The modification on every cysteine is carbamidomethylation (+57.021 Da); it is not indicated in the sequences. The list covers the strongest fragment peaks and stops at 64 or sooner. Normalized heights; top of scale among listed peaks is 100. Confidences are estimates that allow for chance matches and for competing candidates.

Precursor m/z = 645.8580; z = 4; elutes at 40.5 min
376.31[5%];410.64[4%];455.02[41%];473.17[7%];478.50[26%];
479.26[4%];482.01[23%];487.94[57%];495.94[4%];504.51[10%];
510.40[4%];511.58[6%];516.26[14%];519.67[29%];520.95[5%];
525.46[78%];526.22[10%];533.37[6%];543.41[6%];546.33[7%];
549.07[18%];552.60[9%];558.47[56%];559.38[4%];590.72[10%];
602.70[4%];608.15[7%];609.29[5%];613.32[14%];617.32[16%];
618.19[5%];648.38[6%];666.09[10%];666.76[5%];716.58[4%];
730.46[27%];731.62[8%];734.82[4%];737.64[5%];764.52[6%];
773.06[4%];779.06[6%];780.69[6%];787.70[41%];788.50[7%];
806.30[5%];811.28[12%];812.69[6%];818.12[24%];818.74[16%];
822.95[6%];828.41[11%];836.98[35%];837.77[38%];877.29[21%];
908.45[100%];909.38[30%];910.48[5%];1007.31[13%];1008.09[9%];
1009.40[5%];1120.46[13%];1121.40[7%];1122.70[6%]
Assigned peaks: 533.37 y5, 648.38 y6 +D, 811.28 y7 +Y, 908.45 y8 +P, 455.02 y8^2, 1007.31 y9 +V, 504.51 y9^2, 1120.46 y10 +L, 666.09 y12^2 +PL, 818.12 y23^3, 613.32 b5, 828.41 b7 +SK, 487.94 b14^3, 787.70 b15^2 +L, 525.46 b15^3, 836.98 b16^2 +V, 558.47 b16^3, 590.72 b17^3 +P, 516.26 y5-17, 909.38 y8+i, 1121.40 y10+i
Proposed peptide: KLELESKGGGNHPLLVPYDTLTAK (very strong)
PTMs: none
Formula: C116H190N30O36
Calculated mass: 2579.3959 Da
Intensity explained: 59%
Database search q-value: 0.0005
Species: Mus musculus
Observed mass: 2579.403 Da
Residues whose order the peaks leave open: L2-E5, S6-K7, G8-H12, P13-L14, T20-K24

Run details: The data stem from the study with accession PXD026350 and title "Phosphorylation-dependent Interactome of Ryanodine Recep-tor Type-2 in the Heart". The sample under study is from Mus musculus. Cleaved with trypsin. Spectra from LTQ Orbitrap Discovery, fragmentation method CID. Fragment masses are of low resolution, good to about 0.5 m/z.